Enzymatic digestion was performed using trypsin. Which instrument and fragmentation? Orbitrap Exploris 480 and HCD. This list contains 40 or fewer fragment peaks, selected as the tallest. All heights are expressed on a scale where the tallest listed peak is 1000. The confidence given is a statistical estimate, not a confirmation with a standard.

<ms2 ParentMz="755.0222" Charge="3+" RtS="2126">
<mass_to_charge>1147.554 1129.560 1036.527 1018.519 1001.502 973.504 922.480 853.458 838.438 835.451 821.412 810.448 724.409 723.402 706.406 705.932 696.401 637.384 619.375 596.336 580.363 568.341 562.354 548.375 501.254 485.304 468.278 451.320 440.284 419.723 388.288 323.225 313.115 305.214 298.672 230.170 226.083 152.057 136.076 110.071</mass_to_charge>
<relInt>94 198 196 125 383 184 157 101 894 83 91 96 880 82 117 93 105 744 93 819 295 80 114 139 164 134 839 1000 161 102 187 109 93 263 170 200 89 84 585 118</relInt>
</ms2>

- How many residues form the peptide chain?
  A total of 13 residues.

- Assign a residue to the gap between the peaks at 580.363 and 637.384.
  Observed difference: 57.021. Matching residue: glycine (G). Residue mass: 57.021.

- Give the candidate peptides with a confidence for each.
  1) (tmtpro)-YQQNYQNS(ph)ESGEK(tmtpro) [near certain]

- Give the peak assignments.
  136.076 = immonium Y, 305.214 = tag ion, 440.284 = a1, 451.320 = y1, 468.278 = b1, 562.354 = y2-H2O, 568.341 = a2, 580.363 = y2, 596.336 = b2, 619.375 = y3-H2O, 637.384 = y3, 696.401 = a3, 706.406 = y4-H2O, 810.448 = a4, 821.412 = b4-NH3, 835.451 = y5-H2O, 838.438 = b4, 853.458 = y5, 922.480 = y6-H3PO4, 973.504 = a5, 1001.502 = b5, 1036.527 = y7-H3PO4, 1129.560 = b6

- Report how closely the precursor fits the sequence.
  -0.1 ppm, based on a calculated m/z of 755.0223.

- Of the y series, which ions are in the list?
  y1, y2, y3 and y5.

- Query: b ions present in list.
  b1, b2, b4, b5 and b6.